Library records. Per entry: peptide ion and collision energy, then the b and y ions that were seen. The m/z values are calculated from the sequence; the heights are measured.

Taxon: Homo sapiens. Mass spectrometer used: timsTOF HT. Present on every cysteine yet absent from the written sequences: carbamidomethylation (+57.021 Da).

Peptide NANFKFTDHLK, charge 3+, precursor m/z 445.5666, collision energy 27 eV
397.26	31	y3+
444.75	84	y7++
512.28	98	y4+
518.28	33	y8++
613.33	44	y5+
760.40	31	y6+
888.49	100	y7+
1035.56	62	y8+

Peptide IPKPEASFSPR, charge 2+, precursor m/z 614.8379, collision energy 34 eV
272.17	28	y2+
359.20	50	y3+
506.27	53	y4+
593.30	25	y5+
664.34	43	y6+
793.38	42	y7+
890.44	100	y8+
1018.53	62	y9+

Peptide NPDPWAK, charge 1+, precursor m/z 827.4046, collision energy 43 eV
424.18	35	b4+
501.28	72	y4+
616.31	74	y5+
681.30	100	b6+
713.36	76	y6+

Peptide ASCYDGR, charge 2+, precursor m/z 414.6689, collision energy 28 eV
232.14	30	y2+
347.17	19	y3+
510.23	100	y4+
670.26	96	y5+
757.29	39	y6+

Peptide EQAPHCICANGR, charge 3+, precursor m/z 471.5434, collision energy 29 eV
232.14	29	y2+
289.13	21	y5++
346.18	37	y3+
417.22	80	y4+
494.22	68	y8++
534.22	34	b9++
542.74	100	y9++
563.26	12	b5+
577.25	86	y5+
578.26	66	y10++
690.34	47	y6+
723.29	25	b6+
850.37	42	y7+
987.42	24	y8+
1084.48	14	y9+

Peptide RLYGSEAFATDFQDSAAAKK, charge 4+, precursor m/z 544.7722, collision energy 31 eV
346.24	55	y3+
417.28	43	y4+
433.26	27	b3+
488.32	42	y5+
490.28	72	b4+
540.77	83	y10++
575.35	43	y6+
577.31	69	b5+
591.29	47	y11++
606.29	31	b11++
626.81	40	y12++
690.38	28	y7+
700.35	100	y13++
706.35	42	b6+
777.39	81	b7+
818.44	53	y8+
924.46	26	b8+
965.51	36	y9+
995.49	45	b9+
1080.53	28	y10+
1181.58	35	y11+
1211.57	24	b11+
1252.62	18	y12+

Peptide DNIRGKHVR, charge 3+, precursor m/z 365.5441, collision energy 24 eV
274.19	29	y2+
298.68	100	y5++
376.74	88	y6++
411.25	96	y3+
433.28	44	y7++
490.30	45	y8++
539.34	28	y4+
556.28	28	b5+
684.38	33	b6+
821.44	43	b7+

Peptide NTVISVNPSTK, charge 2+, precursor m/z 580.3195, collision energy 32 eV
315.17	13	b3+
428.25	26	b4+
432.25	29	y4+
546.29	29	y5+
645.36	25	y6+
732.39	100	y7+
845.47	28	y8+
944.54	23	y9+